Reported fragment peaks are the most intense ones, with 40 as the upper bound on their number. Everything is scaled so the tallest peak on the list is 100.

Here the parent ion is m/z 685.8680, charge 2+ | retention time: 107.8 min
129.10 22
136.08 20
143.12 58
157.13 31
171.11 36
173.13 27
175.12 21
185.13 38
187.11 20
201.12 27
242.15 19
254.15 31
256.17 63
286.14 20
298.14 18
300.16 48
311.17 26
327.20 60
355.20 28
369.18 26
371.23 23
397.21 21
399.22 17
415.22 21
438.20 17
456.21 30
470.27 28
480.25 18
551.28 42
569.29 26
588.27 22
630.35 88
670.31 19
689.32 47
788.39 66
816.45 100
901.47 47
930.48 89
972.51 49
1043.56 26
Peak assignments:
ion	m/z
y(1) +R	175.12
y(5)	588.27
y(6) +T	689.32
y(7) +V	788.39
y(8) +I	901.47
y(9) +A	972.51
b(2) +LA	185.13
b(3) +D	300.16
b(4) +V	399.22
b(5) +A	470.27
a(2)	157.13
a(4)	371.23
internal-ADV	286.14
Top hit: LADVAIVTSDNPR
Estimated confidence: 99%
Also possible: -
Calculated monoisotopic mass: 1369.7201 Da | Precursor error: +1.0 ppm | Intensity explained: 32% | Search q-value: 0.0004 | Precursor neutral mass: 1369.721 Da | Order taken from the database: L1-A2, S9-P12

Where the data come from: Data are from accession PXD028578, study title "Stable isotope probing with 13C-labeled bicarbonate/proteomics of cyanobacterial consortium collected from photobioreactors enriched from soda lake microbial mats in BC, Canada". Organism of origin: Phormidium sp. OSCR. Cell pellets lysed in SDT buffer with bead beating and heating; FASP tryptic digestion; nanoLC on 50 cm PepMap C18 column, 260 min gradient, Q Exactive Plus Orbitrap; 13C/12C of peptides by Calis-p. Proteolysis: trypsin. Fragmented by HCD.